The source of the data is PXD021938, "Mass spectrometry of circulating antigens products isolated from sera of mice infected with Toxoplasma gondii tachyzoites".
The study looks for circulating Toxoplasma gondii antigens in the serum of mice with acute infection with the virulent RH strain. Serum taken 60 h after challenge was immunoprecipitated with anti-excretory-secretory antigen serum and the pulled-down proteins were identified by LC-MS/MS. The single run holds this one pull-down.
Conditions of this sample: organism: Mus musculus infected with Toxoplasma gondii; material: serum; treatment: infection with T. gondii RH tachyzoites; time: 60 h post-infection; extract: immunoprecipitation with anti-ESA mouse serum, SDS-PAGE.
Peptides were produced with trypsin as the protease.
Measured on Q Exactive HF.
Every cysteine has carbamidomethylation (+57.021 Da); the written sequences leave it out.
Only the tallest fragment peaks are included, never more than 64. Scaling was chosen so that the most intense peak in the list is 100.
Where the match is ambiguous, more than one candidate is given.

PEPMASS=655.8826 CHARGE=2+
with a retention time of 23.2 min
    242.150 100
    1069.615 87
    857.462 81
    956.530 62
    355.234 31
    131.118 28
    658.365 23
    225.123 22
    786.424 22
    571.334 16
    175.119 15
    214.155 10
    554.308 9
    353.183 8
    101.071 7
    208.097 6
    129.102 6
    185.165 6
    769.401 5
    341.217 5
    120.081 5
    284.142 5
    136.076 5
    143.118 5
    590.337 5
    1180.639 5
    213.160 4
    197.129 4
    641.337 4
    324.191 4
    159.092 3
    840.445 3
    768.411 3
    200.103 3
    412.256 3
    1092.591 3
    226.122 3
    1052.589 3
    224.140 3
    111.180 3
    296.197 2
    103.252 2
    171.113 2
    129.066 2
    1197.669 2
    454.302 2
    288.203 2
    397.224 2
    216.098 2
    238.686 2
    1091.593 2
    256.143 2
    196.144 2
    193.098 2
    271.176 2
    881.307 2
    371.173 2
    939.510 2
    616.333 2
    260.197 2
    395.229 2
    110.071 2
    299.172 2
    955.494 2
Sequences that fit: {"IQLVAQSPWLR": "very high"}
Chemical formula: C61H99N17O15
Calculated monoisotopic mass: 1309.7507 Da
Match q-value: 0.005
Cleavage: one end was not made by the enzyme
Order taken from the database: P8-W9
Assigned peaks:
    242.150 100 b2
    1069.615 87 y9
    857.462 81 y7
    956.530 62 y8
    355.234 31 b3
    131.118 28 ?
    658.365 23 y5
    225.123 22 b2-NH3
    786.424 22 y6
    571.334 16 y4
    175.119 15 y1
    214.155 10 a2
    554.308 9 y4-NH3
    353.183 8 ?
    101.071 7 Q immonium
    208.097 6 ?
    129.102 6 ?
    185.165 6 internal-LV-CO
    769.401 5 y6-NH3
    341.217 5 internal-QLV
    120.081 5 ?
    284.142 5 internal-PW
    136.076 5 ?
    143.118 5 internal-VA-CO
    590.337 5 y10-H2O^2
    1180.639 5 y10-NH3
    213.160 4 internal-LV
    197.129 4 ?
    641.337 4 y5-NH3
    324.191 4 ?
    159.092 3 W immonium
    840.445 3 ?
    768.411 3 y6-H2O
    200.103 3 internal-AQ
    412.256 3 internal-QLVA
    1092.591 3 ?
    226.122 3 ?
    1052.589 3 y9-NH3
    224.140 3 b2-H2O
    111.180 3 ?
    296.197 2 ?
    103.252 2 ?
    171.113 2 internal-VA
    129.066 2 ?
    1197.669 2 y10
    454.302 2 b4
    288.203 2 y2
    397.224 2 internal-PWL
    216.098 2 internal-QS
    238.686 2 ?
    1091.593 2 ?
    256.143 2 internal-PW-CO
    196.144 2 ?
    193.098 2 ?
    271.176 2 y2-NH3
    881.307 2 ?
    371.173 2 internal-SPW
    939.510 2 y8-NH3
    616.333 2 ?
    260.197 2 ?
    395.229 2 ?
    110.071 2 ?
    299.172 2 internal-VAQ
    955.494 2 ?